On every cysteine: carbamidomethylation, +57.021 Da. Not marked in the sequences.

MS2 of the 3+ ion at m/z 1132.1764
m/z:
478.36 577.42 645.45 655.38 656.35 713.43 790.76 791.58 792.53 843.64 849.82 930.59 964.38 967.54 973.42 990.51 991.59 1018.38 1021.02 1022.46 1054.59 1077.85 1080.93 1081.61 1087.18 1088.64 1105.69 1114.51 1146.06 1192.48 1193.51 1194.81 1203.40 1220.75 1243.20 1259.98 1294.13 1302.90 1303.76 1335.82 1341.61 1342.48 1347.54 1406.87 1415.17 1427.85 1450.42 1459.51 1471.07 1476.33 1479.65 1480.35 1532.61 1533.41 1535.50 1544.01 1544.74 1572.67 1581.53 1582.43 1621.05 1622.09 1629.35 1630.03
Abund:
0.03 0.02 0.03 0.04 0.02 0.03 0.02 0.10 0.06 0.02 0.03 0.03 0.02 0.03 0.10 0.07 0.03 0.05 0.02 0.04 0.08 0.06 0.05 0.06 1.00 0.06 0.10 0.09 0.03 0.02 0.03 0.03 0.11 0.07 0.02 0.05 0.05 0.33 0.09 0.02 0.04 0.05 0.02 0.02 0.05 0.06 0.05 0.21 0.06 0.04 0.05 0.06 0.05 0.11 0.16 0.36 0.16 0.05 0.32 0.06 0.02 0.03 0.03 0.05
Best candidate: K[Label:13C(6)15N(2)]PPFPTDGYGYEYNQR[Label:13C(6)15N(4)]QDDDNYFEQPGK[Label:13C(6)15N(2)] - 99%
Mods: a heavy SILAC label on K1, a heavy SILAC label on R16 and a heavy SILAC label on K28
Formula: C133[13C]18H206N30[15N]8O51
Theoretical neutral mass: 3393.5061 Da
Explained intensity: 59%
Bond coverage: 12 of 27
Measured neutral mass: 3393.507 Da
Residues whose order the peaks leave open: P3-F4, P5-D7, G8-E12, Y13-Q17, N21-Y22, E24-Q25, P26-K28
What each peak is:
m/z 713.43: y6
m/z 990.51: y8
m/z 1105.69: y9
m/z 1220.75: y10
m/z 1335.82: y11
m/z 1018.38: y16++
m/z 1302.90: y21++
m/z 1459.51: y24++
m/z 973.42: y24+++
m/z 1581.53: y26++
m/z 1054.59: y26+++
m/z 1087.18: y27+++
m/z 478.36: b4
m/z 791.58: b7
m/z 1203.40: b20++
m/z 1415.17: b23++
m/z 1544.01: b25++
m/z 792.53: b7 13C
m/z 991.59: y8 13C

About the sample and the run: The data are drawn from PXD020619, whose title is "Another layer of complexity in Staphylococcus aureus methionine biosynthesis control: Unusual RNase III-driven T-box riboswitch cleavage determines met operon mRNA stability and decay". The sample under study is from Staphylococcus aureus subsp. aureus str. Newman. Experimental condition: strain: Newman; material: cells; medium: chemically defined medium without methionine; treatment: methionine addition after methionine deprivation; dose: 10 mM methionine. Enzyme: trypsin. The fragment scans are low resolution (about ±0.5 m/z).